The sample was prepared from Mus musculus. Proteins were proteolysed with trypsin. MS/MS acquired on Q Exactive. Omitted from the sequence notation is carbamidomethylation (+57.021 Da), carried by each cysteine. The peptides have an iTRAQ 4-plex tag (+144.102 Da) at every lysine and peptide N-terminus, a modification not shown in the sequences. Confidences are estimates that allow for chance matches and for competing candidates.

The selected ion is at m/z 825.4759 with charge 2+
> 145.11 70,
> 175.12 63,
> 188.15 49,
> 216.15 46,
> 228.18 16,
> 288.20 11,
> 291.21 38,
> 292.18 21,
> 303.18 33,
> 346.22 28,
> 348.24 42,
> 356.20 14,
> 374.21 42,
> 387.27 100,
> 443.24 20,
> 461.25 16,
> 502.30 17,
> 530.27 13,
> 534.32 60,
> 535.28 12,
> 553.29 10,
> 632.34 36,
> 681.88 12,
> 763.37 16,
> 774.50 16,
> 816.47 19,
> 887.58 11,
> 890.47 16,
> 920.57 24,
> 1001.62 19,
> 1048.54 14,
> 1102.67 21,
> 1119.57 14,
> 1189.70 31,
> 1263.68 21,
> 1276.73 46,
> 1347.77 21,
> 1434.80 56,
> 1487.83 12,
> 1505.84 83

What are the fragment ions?
y1 = 175.12 | y2 = 288.20 | y3 = 387.27 | y4 = 502.30 | y5 = 774.50 | y6 = 887.58 | y7 = 1001.62 | y8 = 1102.67 | y9 = 1189.70 | y10 = 1276.73 | y11 = 1347.77 | y12 = 1434.80 | b1 = 216.15 | b2 = 303.18 | b3 = 374.21 | b4 = 461.25 | b7 = 763.37 | b10 = 1263.68 | b10++ = 632.34 | b11++ = 681.88 | b3-H2O = 356.20 | b4-H2O = 443.24 | b5-H2O = 530.27 | a1 = 188.15 | a3 = 346.22 | prec-H2O++ = 816.47 | whole tag = 145.11

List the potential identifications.
ASASSTNLKDVLR (high)

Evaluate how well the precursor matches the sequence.
The deviation from the calculated m/z of 825.4749 is +1.3 ppm.

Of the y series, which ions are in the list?
y1, y2, y3, y4, y5, y6, y7, y8, y9, y10, y11 and y12.

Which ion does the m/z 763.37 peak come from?
m/z 763.37 is identified as b7, representing the first 7 residues (ASASSTN), charge 1+.

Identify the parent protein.
Citrate synthase (Csl, Q80X68), residues 26 to 38.